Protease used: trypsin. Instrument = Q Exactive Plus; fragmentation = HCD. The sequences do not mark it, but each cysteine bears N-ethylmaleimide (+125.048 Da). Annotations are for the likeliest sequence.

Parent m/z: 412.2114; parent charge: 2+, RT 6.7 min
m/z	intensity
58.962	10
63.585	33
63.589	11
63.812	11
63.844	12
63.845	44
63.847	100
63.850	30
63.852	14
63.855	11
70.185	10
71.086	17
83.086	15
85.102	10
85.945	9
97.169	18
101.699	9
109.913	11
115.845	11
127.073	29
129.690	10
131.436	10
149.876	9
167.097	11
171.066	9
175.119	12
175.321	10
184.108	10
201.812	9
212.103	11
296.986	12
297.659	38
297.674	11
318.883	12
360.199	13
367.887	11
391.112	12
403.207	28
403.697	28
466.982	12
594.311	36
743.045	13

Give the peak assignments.
175.119: y1, 360.199: y3, 594.311: y5, 297.659: y5^2, 212.103: b2-H2O, 403.207: precursor-H2O^2, 403.697: precursor-NH3^2

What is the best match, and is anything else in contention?
QTPHANR
Probability correct: 0.85
Not ruled out: none